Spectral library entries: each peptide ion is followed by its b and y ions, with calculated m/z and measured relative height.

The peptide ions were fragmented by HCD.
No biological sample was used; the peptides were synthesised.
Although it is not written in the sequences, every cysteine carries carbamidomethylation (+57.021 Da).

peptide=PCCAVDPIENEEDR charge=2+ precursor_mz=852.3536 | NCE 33
175.119	13	y1
258.091	24	b2
290.146	4	y2
418.121	19	b3
419.188	4	y3
489.158	21	b4
548.231	2	y4
588.227	8	b5
662.274	8	y5
703.254	11	b6
791.317	5	y6
904.401	3	y7
1001.453	100	y8
1116.480	32	y9
1215.549	14	y10
1286.586	13	y11
1446.617	15	y12
1606.647	3	y13

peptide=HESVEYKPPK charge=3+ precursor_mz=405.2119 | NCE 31
147.113	100	y1
171.113	4	y3++
235.160	6	y4++
244.166	24	y2
267.109	25	b2
316.692	17	y5++
341.218	83	y3
354.141	15	b3
430.747	1	y7++
453.209	23	b4
469.313	13	y4
474.263	2	y8++
485.735	27	b8++
534.261	17	b9++
538.785	6	y9++
582.252	34	b5
632.377	9	y5
745.315	11	b6
761.419	7	y6
860.488	1	y7
873.410	4	b7
970.463	2	b8

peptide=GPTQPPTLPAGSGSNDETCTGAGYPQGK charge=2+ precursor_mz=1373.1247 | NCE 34
155.081	12	b2
204.134	9	y2
256.129	12	b3
332.193	11	y3
429.246	100	y4
792.425	19	b8

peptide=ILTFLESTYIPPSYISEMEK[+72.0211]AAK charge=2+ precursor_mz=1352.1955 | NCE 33
227.175	5	b2
475.292	15	b4
489.303	6	y4
588.376	5	b5
618.346	7	y5
717.418	8	b6
749.386	12	y6
878.429	5	y7
965.461	10	y8
1425.693	9	y12
1522.746	100	y13
1635.830	7	y14

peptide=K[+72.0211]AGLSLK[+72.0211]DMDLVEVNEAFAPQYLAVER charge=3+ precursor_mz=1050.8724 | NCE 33
175.119	57	y1
272.160	25	b2
304.162	14	y2
329.182	17	b3
403.230	13	y3
442.266	9	b4
474.267	7	y4
488.267	10	y8++
642.382	8	b6
658.842	11	b11++
750.414	13	y6
842.498	7	b7
957.525	8	b8
975.526	100	y8
1046.563	51	y9
1088.566	29	b9
1193.631	50	y10
1203.593	30	b10
1264.668	26	y11
1316.677	28	b11
1393.711	12	y12
1507.754	18	y13

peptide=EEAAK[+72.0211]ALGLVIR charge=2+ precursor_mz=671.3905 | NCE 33
175.119	14	y1
259.092	15	b2
288.203	7	y2
330.130	12	b3
387.271	10	y3
401.167	5	b4
471.311	4	y8++
500.355	6	y4
506.829	1	y9++
557.377	48	y5
601.283	3	b5
670.461	47	y6
672.320	2	b6
741.498	100	y7
842.425	1	b8
941.614	48	y8
1012.651	30	y9
1083.688	23	y10
1212.731	1	y11

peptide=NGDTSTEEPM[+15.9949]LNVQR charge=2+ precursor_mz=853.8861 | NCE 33
172.072	27	b2
175.119	22	y1
287.099	26	b3
303.178	16	y2
388.146	18	b4
402.246	11	y3
437.234	11	y7++
516.289	20	y4
629.373	11	y5
776.408	2	y6
873.461	100	y7
1002.504	33	y8
1131.546	26	y9
1232.594	20	y10
1319.626	21	y11
1420.674	6	y12

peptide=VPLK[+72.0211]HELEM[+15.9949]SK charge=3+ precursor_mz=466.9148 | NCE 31
147.113	58	y1
197.128	7	b2
234.145	17	y2
312.157	12	y5++
324.197	3	b5++
376.678	2	y6++
381.180	16	y3
388.719	3	b6++
445.208	12	y7++
445.261	8	b7++
510.223	11	y4
545.266	23	y8++
601.808	27	y9++
623.307	12	y5
647.388	1	b5
650.334	100	y10++
752.349	16	y6
776.430	10	b6
889.408	25	y7
1018.557	1	b8
1089.525	6	y8

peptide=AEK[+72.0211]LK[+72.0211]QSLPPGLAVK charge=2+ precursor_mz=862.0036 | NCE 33
147.113	4	y1
201.087	2	b2
246.181	3	y2
317.218	5	y3
401.203	41	b3
430.302	2	y4
487.324	2	y5
514.287	8	b4
584.377	10	y6
681.429	100	y7
714.403	5	b5
794.513	9	y8
842.462	2	b6
881.545	14	y9
929.494	2	b7
1009.604	13	y10
1042.578	1	b8
1209.720	16	y11
1322.804	6	y12
1522.920	1	y13

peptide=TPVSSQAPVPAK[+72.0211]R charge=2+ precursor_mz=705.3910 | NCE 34
175.119	74	y1
199.108	15	b2
298.176	100	b3
600.299	14	b6
671.336	9	b7
768.389	99	b8
867.457	59	b9
1035.547	22	b11

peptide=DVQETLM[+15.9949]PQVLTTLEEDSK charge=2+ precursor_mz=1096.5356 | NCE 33
147.113	32	y1
215.103	35	b2
234.145	46	y2
343.161	73	b3
349.172	30	y3
472.204	19	b4
573.251	26	b5
607.257	26	y5
686.336	23	b6
720.341	21	y6
821.389	36	y7
922.436	56	y8
1134.589	24	y10
1359.700	100	y12

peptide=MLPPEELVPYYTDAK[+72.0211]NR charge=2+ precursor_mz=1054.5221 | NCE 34
175.119	5	y1
245.132	3	b2
289.162	1	y2
342.185	1	b3
489.278	1	y3
560.315	16	y4
600.288	1	y9++
675.342	2	y5
697.323	2	b6
776.390	3	y6
810.407	2	b7
909.475	2	b8
932.460	35	y15++
939.453	4	y7
1102.516	4	y8
1199.569	100	y9
1298.638	16	y10
1411.722	6	y11
1540.764	3	y12
1669.807	3	y13
1766.859	8	y14
1863.912	1	y15

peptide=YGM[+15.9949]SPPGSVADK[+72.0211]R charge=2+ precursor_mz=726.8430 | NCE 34
175.119	20	y1
221.092	12	b2
368.127	23	b3
375.235	68	y2
451.241	28	y8++
455.159	10	b4
490.262	4	y3
499.767	100	y9++
543.283	3	y10++
552.212	2	b5
561.299	16	y4
660.367	7	y5
747.400	10	y6
793.319	2	b8
804.421	21	y7
901.474	87	y8
998.527	100	y9
1085.559	50	y10
1289.615	2	y12

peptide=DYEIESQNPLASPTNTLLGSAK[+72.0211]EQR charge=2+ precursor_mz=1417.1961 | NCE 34
175.119	27	y1
279.098	45	b2
303.178	32	y2
408.140	87	b3
432.220	18	y3
521.224	23	b4
632.336	15	y4
703.373	12	y5
790.405	29	y6
847.427	84	y7
960.511	35	y8
1073.595	16	y9
1174.643	14	y10
1288.686	14	y11
1486.786	100	y13
1573.818	70	y14
1644.855	32	y15
1854.992	28	y17